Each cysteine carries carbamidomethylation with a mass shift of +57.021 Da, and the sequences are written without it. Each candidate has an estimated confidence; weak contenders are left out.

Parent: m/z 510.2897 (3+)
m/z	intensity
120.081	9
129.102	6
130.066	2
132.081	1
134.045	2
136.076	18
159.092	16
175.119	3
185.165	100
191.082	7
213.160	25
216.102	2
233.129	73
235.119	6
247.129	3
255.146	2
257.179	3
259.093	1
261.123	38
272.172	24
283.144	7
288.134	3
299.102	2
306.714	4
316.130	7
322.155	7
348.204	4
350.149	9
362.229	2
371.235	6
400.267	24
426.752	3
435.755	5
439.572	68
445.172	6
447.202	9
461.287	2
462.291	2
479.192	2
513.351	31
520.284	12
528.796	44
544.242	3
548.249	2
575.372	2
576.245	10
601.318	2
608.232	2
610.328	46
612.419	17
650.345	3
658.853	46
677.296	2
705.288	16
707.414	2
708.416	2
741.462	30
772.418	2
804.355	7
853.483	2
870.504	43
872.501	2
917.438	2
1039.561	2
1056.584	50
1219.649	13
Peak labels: y1 175.119 | y2 272.172 | y3 400.267 | y4 513.351 | y4^2+ 257.179 | y5 612.419 | y5^2+ 306.714 | y6 741.462 | y6^2+ 371.235 | y7 870.504 | y7^2+ 435.755 | y8 1056.584 | y8^2+ 528.796 | y9 1219.649 | y9^2+ 610.328 | y10^2+ 658.853 | y10^3+ 439.572 | b2 213.160 | b7 917.438 | y2-17 255.146 | y6-18^2+ 362.229 | y7-17 853.483 | y7-18^2+ 426.752 | y8-17 1039.561 | y8-17^2+ 520.284 | y9-18^2+ 601.318 | y10-17^2+ 650.345 | a2 185.165 | int(PY-28) 233.129 | int(EE) 259.093 | int(PY) 261.123 | int(WE-28) 288.134 | int(WE) 316.130 | int(YW-28) 322.155 | int(YW) 350.149 | int(WEE) 445.172 | int(PYW) 447.202 | int(YWE) 479.192 | int(WEEV) 544.242 | int(PYWE) 576.245 | int(YWEE) 608.232 | int(PYWEE) 705.288 | int(PYWEEV) 804.355 | immonium Y 136.076 | immonium W 159.092
Top hit: VIPYWEEVIKPR (prob. 99%)
Formula: C74H113N17O18
Precursor error: +1.5 ppm
Backbone bonds with an ion: 10 of 11
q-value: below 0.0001
Protein match: 2,3-bisphosphoglycerate-dependent phosphoglycerate mutase (gpmA, Q7N6S0)
Measured neutral mass: 1527.847 Da

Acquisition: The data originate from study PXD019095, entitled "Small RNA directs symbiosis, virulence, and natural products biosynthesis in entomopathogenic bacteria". The sample under study is from Photorhabdus laumondii. The enzyme used for digestion was trypsin. Instrument for these spectra: Q Exactive.